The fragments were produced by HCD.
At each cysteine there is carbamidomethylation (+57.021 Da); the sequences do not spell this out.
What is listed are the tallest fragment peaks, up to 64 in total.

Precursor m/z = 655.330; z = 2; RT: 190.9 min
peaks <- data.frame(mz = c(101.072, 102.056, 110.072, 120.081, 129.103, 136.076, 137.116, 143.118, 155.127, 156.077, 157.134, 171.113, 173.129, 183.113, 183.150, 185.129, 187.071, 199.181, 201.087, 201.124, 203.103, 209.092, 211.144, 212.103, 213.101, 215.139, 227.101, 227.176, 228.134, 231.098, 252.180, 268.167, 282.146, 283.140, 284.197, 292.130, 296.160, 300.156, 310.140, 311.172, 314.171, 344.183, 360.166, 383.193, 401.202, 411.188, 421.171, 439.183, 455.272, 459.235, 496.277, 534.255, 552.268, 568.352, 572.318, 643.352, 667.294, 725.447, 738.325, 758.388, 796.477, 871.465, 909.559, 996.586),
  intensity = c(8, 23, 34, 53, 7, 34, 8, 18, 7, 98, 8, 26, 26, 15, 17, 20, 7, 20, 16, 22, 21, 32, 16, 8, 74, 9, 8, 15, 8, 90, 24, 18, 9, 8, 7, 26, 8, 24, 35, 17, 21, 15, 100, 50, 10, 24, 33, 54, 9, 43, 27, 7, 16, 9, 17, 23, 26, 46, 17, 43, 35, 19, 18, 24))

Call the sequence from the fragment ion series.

At charge 2+, a precursor m/z of 655.330 gives a neutral mass of 1308.645 Da.

The y ions, taken from the C-terminus, build up from water plus a proton (19.018):
y1 156.077: +137.059 = H
y2 213.101: +57.024 = G
y3 360.166: +147.065 = F
y4 459.235: +99.069 = V
y5 572.318: +113.083 = L/I
y6 643.352: +71.034 = A
y7 758.388: +115.036 = D
y8 871.465: +113.077 = L/I
Step from the last y ion to MH+: 438.19 = unidentified residues

b series, N-terminal residue first, counted from a proton (1.007):
b2 209.092: +208.085 = a gap that could be A + H
b3 310.140: +101.048 = T
b4 439.183: +129.043 = E
b5 552.268: +113.085 = L/I
b6 667.294: +115.026 = D
b7 738.325: +71.031 = A

So far the sequence reads (208.085 Da)TELDALVFGH, with masses in place of the unread parts. I and L are not distinguished.

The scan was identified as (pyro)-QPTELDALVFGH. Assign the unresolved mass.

- (pyro)-QP: calculated 208.085, observed 208.085
Whole peptide: calculated 1308.635 Da, measured 1308.645.

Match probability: 99%
Fragment assignments:
101.072 → immonium Q
102.056 → immonium E
110.072 → immonium H
120.081 → immonium F
156.077 → y1
157.134 → AL-CO internal
185.129 → AL internal
187.071 → DA internal
203.103 → TE-CO internal
209.092 → b2
213.101 → y2
231.098 → TE internal
282.146 → a3
284.197 → ALV internal
292.130 → b3-H2O
300.156 → LDA internal
310.140 → b3
344.183 → TEL internal
360.166 → y3
411.188 → a4
421.171 → b4-H2O
439.183 → b4
459.235 → y4
534.255 → b5-H2O
552.268 → b5
572.318 → y5
643.352 → y6
667.294 → b6
738.325 → b7
758.388 → y7
871.465 → y8